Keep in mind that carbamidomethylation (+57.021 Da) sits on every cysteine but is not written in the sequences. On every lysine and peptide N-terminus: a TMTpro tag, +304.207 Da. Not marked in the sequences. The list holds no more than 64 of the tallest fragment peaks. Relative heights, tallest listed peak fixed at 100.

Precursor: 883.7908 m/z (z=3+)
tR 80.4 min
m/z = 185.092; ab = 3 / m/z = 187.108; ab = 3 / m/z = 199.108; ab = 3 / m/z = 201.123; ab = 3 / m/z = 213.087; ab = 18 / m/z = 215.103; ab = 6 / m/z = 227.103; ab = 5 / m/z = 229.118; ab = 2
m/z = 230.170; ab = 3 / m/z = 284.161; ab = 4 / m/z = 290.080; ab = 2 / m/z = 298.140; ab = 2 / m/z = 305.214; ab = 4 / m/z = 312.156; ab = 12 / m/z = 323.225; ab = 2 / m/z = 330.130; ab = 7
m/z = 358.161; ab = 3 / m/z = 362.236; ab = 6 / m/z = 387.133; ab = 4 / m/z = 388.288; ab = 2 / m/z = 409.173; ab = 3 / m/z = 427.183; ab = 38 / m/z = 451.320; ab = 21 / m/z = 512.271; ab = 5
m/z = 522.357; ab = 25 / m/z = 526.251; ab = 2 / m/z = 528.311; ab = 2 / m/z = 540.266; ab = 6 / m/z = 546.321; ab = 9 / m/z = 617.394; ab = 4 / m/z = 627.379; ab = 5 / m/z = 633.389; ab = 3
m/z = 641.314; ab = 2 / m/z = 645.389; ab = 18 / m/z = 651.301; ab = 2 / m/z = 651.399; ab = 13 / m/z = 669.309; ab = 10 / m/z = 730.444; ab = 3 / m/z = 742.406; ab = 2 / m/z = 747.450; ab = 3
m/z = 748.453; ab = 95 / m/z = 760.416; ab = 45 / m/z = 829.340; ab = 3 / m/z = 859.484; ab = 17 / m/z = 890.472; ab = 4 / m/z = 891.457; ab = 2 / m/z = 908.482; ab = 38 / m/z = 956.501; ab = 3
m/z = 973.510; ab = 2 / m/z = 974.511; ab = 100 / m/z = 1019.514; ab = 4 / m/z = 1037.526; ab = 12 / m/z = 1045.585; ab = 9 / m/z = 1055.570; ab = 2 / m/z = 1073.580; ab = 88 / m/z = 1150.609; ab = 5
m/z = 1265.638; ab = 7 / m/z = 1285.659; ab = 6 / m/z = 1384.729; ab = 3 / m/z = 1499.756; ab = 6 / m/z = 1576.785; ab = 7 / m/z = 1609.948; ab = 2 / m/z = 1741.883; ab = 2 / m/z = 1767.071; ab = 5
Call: GPSVDVDVPDVDLECPEAK
Confidence: 99%
Alternatives: none found
Modifications: only the fixed ones
Mass error: +0.2 ppm
Backbone bonds with an ion: 16 of 18
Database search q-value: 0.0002
Taxon: Rattus norvegicus
Observed mass: 2648.351 Da
Residues the ladder does not order: P2-S3, P9-D10
Assignments:
y1 451.320
y2 522.357
y3 651.399
y4 748.453
y5 908.482
y6 1037.526
y7 1150.609
y8 1265.638
y11 1576.785
b1 362.236
b3 546.321
b4 645.389
b5 760.416
b6 859.484
b7 974.511
b8 1073.580
b10 1285.659
b11 1384.729
b12 1499.756
b14 1741.883
y3-H2O 633.389
y4-H2O 730.444
y5-H2O 890.472
y5-NH3 891.457
y6-H2O 1019.514
b3-H2O 528.311
b4-H2O 627.379
b5-H2O 742.406
b7-H2O 956.501
b8-H2O 1055.570
a4 617.394
a8 1045.585
internal PS 185.092
internal SV 187.108
internal PE-CO 199.108
internal DL-CO 201.123
internal PD 213.087
internal VD 215.103
internal PE 227.103
internal DL 229.118
internal PSV 284.161
internal EC 290.080
internal PEA 298.140
internal DVP 312.156
internal DVD 330.130
internal DLE 358.161
internal ECP 387.133
internal DVPD 427.183
internal PDVDL 540.266
internal PDVDLE 669.309
intact tag 305.214

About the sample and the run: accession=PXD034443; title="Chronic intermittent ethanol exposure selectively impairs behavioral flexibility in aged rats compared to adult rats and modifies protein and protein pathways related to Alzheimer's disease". The sample material stems from Rattus norvegicus. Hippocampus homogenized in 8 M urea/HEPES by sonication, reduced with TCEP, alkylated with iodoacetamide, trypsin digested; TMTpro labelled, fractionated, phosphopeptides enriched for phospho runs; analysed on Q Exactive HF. Protein digestion was performed with trypsin. Measured on Q Exactive HF.